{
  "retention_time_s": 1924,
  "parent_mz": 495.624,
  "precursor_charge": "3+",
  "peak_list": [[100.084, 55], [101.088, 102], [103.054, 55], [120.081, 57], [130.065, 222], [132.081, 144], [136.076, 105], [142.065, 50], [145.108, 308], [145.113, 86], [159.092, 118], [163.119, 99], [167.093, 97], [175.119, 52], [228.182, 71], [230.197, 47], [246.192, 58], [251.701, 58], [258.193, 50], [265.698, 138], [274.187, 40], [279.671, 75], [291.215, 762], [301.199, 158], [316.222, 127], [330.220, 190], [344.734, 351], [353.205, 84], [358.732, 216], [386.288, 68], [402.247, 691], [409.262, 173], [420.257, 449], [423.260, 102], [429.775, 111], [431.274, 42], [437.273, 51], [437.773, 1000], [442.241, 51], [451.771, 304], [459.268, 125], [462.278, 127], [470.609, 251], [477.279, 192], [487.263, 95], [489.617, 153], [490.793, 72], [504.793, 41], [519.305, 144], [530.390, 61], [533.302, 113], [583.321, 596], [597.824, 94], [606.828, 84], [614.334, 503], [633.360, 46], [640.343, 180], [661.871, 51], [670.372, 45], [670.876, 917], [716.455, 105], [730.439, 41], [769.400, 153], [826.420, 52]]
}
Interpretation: (+144.10)-IK(+144.10)E(+57.02)WYEK(+144.10) (90%)
Chemical formula: C62[13C]9H109N14[15N]3O17 | Share of listed intensity explained: 46% | Protein's organism: Homo sapiens | Neutral mass: 1483.850 Da
Peak assignments: 136.076 imm(Y); 145.108 intact tag; 159.092 imm(W); 230.197 a1; 258.193 b1; 265.698 b2^2; 274.187 y1-17; 291.215 y1; 358.732 b3^2; 402.247 y2-18; 420.257 y2; 431.274 K(+144.10)E(+57.02)-28 internal; 451.771 b4^2; 459.268 K(+144.10)E(+57.02) internal; 489.617 precursor-18^3; 530.390 b2; 533.302 b5^2; 583.321 y3; 597.824 b6^2; 614.334 y6^2; 716.455 b3; 769.400 y4

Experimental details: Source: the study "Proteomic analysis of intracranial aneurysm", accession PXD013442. Derived from Homo sapiens. Sample conditions: material: brain vessel tissue; groups in itraq mix: control and three intracranial aneurysm subgroups (pooled). Proteins were proteolysed with trypsin. Fragment spectra were generated by HCD and measured on LTQ Orbitrap.